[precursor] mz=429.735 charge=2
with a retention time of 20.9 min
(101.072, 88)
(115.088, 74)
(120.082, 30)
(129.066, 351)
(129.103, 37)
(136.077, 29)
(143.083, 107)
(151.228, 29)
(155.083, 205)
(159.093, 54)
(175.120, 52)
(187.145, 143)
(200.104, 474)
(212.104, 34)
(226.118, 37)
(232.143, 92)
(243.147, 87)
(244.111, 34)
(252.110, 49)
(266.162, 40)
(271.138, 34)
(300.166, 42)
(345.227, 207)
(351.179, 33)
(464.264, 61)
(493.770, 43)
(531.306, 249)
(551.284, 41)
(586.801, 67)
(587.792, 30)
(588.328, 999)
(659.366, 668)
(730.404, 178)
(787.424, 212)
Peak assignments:
  101.072 a2
  115.088 internal AA-CO
  129.066 b2
  143.083 internal AA
  159.093 immonium W
  175.120 y1
  200.104 b3
  232.143 y2
  243.147 a4
  244.111 internal GW
  271.138 b4
  345.227 y3
  531.306 y4
  588.328 y5
  659.366 y6
  730.404 y7
  787.424 y8
Suggested sequence: AGAAGWLGR
Confidence: 99%
Other candidates: n/a
Chemical formula: C38H59N13O10 | Calculated monoisotopic mass: 857.4508 Da | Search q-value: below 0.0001 | Observed mass: 857.455 Da | Order not shown by the fragments: none

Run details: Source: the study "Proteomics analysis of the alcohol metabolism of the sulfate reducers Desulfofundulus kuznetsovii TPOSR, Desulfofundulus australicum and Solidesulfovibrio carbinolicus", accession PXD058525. Sample conditions: material: cells; genotype: wild type; treatment: electron donor: ethanol; dose: 20 mM; medium: sulfate basal medium with cobalt and vitamin B12; time: mid-exponential phase. Digestion of the proteins employed trypsin. Instrument: Orbitrap Exploris 480, HCD.